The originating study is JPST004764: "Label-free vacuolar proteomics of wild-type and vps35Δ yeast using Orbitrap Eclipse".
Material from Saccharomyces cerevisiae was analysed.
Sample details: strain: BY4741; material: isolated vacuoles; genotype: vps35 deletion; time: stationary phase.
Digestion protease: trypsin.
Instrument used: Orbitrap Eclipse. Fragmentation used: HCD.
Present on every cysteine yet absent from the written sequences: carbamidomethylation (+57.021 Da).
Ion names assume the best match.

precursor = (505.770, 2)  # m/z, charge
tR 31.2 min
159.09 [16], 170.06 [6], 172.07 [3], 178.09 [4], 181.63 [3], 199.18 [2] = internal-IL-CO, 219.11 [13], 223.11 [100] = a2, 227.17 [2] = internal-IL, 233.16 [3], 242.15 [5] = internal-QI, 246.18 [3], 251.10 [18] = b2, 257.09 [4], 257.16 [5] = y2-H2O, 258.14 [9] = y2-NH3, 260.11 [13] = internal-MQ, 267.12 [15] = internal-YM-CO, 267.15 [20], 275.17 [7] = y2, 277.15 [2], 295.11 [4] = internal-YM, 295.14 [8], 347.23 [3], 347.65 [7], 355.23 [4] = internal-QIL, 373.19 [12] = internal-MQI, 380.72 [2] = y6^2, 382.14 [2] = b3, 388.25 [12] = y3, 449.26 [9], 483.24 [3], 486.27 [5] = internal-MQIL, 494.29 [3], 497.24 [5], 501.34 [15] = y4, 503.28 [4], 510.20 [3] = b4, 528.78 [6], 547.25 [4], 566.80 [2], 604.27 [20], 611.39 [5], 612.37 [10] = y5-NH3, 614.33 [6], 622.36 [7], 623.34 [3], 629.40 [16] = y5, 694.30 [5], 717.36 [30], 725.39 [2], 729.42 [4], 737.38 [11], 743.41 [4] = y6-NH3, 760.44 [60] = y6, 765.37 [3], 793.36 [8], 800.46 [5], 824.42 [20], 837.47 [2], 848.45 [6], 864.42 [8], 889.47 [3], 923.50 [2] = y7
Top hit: SYMQILQK
Reliability: 0.99
Mods: none
Intensity explained: 54%
Cleavages seen: 6 of 7
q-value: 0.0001
Order not fixed by the main ion series: Q7-K8